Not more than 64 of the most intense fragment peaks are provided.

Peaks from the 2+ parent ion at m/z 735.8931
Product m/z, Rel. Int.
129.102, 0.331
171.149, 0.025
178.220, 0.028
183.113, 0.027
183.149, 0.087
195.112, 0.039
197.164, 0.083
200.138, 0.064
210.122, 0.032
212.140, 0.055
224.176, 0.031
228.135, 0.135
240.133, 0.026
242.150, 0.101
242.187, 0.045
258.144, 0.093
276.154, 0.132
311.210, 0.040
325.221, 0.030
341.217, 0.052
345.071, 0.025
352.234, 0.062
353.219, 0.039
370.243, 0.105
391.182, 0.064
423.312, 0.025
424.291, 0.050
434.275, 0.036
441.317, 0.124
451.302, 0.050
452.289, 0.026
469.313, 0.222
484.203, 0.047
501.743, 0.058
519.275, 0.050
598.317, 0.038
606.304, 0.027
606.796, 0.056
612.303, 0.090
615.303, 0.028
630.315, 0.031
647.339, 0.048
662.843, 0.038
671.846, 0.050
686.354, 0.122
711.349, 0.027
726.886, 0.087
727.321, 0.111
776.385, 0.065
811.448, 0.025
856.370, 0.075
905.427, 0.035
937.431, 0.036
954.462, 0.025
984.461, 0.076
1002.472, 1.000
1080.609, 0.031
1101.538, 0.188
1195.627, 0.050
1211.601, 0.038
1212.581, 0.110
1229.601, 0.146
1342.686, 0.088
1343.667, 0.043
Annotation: 1002.472: y8, 129.102: y1-H2O, 469.313: b4, 1101.538: y9, 1229.601: y10, 228.135: internal QV, 276.154: y2, 441.317: a4, 727.321: internal PEEQKD, 1212.581: y10-NH3, 370.243: b3, 242.150: internal IQ, 258.144: y2-H2O, 612.303: internal PEEQK, 1342.686: y11, 726.886: precursor-H2O++, 984.461: y8-H2O, 776.385: y6, 200.138: internal QV-CO, 391.182: y3, 352.234: b3-H2O, 501.743: y8++, 606.796: y10-NH3++, 341.217: internal IQV, 1195.627: b10, 519.275: y4, 451.302: b4-H2O, 671.846: y11++, 647.339: y5, 484.203: internal PEEQ, 242.187: b2, 353.219: b3-NH3, 1211.601: y10-H2O, 598.317: b10++, 662.843: b11++, 905.427: y7, 1080.609: b9, 630.315: y5-NH3, 224.176: b2-H2O, 615.303: y10++, 606.304: y10-H2O++, 452.289: b4-NH3
Ranking: {"KIQVPEEQKDEK": "99%"}
Mods: none
Precursor mass error: -0.6 ppm
Neutral mass: 1469.772 Da
Order taken from the database: none

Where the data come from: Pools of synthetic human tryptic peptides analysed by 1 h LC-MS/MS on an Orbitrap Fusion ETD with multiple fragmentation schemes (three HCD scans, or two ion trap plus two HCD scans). The sample: run type: standard. Fragmentation technique: HCD. These are synthetic peptides, not a digest.